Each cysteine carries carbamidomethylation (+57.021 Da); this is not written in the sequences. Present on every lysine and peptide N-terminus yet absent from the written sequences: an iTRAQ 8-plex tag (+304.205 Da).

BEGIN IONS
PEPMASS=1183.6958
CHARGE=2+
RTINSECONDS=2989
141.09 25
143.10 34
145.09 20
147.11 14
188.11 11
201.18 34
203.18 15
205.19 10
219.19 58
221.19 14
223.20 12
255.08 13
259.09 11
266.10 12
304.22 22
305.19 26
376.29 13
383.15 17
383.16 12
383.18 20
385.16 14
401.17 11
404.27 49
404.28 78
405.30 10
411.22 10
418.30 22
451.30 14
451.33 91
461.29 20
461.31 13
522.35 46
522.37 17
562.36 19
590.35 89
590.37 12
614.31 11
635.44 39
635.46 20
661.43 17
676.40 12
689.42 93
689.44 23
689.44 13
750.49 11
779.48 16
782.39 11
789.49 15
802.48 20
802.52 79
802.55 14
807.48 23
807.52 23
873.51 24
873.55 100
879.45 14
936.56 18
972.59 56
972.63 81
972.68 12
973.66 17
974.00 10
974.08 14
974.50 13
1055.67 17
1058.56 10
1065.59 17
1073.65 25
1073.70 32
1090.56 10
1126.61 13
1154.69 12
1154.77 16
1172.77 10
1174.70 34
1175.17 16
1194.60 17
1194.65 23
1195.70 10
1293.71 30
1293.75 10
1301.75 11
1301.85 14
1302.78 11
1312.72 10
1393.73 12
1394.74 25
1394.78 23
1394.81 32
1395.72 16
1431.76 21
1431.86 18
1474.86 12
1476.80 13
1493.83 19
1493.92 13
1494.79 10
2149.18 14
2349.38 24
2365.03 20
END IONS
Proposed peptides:
* VGEVIAVTVEEEGDIAK | 0.99
PTMs: only the fixed ones
Theoretical neutral mass: 2365.3202 Da
Mass error: +24.0 ppm
Share of listed intensity explained: 36%
Bond coverage: 13 of 16
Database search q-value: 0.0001
Protein match: Acetyltransferase component of pyruvate dehydrogenase complex (Ahy_A09g045496, A0A445BMH1)
Position in protein: 182-198
Taxon: Arachis hypogaea
Measured neutral mass: 2365.377 Da
Order taken from the database: I5-A6, G13-D14
Labelled peaks: a1 = 376.29; b1 = 404.28; y1 = 451.33; b2 = 461.31; y2 = 522.35; a3 = 562.36; b3 = 590.35; y3 = 635.44; b4 = 689.42; y5-H2O = 789.49; y5 = 807.48; b6 = 873.55; b7 = 972.59; y7 = 1065.59; b8 = 1073.65; b9-H2O = 1154.69; precursor-NH3(2+) = 1175.17; y8 = 1194.60; b10 = 1301.75; y10 = 1394.74; y11-NH3 = 1476.80; y11 = 1493.83

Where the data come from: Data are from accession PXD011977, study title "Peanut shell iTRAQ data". The sample is from Arachis hypogaea. Recorded for this sample: run type: fraction series; material: shell; extract: high-pH reversed-phase peptide fraction; itraq channels: mixed treatment conditions. Digestion was done with trypsin. Spectrometer: TripleTOF 5600.